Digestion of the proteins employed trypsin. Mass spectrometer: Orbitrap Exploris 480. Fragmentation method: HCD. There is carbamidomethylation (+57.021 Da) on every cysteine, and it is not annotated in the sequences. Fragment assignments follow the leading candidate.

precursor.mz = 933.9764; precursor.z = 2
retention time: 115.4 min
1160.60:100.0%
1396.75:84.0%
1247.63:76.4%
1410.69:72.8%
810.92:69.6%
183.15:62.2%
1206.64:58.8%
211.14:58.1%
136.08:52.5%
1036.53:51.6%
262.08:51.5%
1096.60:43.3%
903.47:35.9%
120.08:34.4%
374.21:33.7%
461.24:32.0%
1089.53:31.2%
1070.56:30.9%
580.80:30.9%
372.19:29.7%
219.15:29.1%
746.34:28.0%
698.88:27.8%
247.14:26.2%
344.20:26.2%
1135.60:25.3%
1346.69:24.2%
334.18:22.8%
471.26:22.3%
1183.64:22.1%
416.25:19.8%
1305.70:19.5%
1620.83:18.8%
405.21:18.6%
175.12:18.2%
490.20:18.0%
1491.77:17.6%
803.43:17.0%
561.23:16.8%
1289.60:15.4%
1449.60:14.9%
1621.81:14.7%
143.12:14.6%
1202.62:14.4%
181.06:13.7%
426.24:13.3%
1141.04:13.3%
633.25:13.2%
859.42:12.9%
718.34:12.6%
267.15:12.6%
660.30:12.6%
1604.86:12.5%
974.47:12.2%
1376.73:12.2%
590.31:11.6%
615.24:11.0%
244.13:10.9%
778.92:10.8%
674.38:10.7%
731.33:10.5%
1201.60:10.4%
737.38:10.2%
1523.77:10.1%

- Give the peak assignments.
  y10+ = 1160.60 | y11+ = 1247.63 | y12+ = 1410.69 | y14++ = 810.92 | imm Y = 136.08 | y10-CH4SO+ = 1096.60 | imm F = 120.08 | int. PIY = 374.21 | int. PIYS = 461.24 | y10++ = 580.80 | a2+ = 219.15 | b2+ = 247.14 | b3+ = 344.20 | y12-CH4SO+ = 1346.69 | y4-NH3+ = 471.26 | y11-CH4SO+ = 1183.64 | y14+ = 1620.83 | y1+ = 175.12 | y7+ = 803.43 | y14-CH4SO++ = 778.92 | y6+ = 674.38 | y13+ = 1523.77

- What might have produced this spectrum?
  VFPIYSPM[+15.9949]IESVDVVR (strong)
Probable second peptide in the scan: NM[+15.9949]LDAVAVGELFSSPTAK/2 at m/z 933.47, with b2+ = 262.08 | y4+ = 416.25 | b4+ = 490.20 | b5+ = 561.23 | y6+ = 590.31 | b6+ = 660.30 | b7+ = 731.33 | y7+ = 737.38 | y10+ = 1036.53 | y11+ = 1135.60 | y12+ = 1206.64 | y13+ = 1305.70 | y14+ = 1376.73 | y15+ = 1491.77 | y16+ = 1604.86